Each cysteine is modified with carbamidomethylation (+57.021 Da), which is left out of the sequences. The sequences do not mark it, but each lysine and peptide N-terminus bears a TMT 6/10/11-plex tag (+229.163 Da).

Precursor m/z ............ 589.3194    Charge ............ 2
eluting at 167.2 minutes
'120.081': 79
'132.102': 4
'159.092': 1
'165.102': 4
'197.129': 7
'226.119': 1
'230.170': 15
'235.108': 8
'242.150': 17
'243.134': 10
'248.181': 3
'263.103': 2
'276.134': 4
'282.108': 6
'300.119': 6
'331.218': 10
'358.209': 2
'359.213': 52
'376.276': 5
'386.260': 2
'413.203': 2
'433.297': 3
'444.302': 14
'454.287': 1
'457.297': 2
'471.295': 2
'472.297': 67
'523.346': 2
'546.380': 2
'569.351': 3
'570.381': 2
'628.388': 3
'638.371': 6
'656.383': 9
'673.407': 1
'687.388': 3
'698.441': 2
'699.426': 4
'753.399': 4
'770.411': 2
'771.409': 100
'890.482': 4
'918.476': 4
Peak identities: imm F = 120.081; y1 = 132.102; cleaved tag = 230.170; DF-CO internal = 235.108; y2-H2O = 242.150; y2-NH3 = 243.134; DF internal = 263.103; FQ internal = 276.134; PSD-H2O internal = 282.108; PSD internal = 300.119; a1 = 331.218; b1 = 359.213; LPSD internal = 413.203; a2 = 444.302; b2-H2O = 454.287; b2 = 472.297; b3 = 569.351; a4 = 628.388; b4-H2O = 638.371; b4 = 656.383; b5-H2O = 753.399; b5 = 771.409; a6 = 890.482; b6 = 918.476
Possible sequences:
* ELPSDFQL [very strong, 99%]
Mods: only the fixed ones; Formula: C51[13C]4H85N10[15N]O17; Calculated monoisotopic mass: 1176.6229 Da; Intensity explained: 90%; Cleavages seen: 7 of 7; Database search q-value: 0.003; Protein: Dual E2 ubiquitin-conjugating enzyme/E3 ubiquitin-protein ligase BIRC6 (BIRC6, Q9NR09); Measured neutral mass: 1176.624 Da; Order taken from the database: none

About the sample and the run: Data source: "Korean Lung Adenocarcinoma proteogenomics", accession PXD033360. The analysed material came from Homo sapiens. Sample details: material: lung tissue; clinical group: never-smoker lung adenocarcinoma without EGFR or ALK alteration; extract: tryptic peptides, high-pH reversed-phase fraction, global proteome; fraction: 5. Protease used: trypsin. MS instrument: Q Exactive | fragmentation: HCD.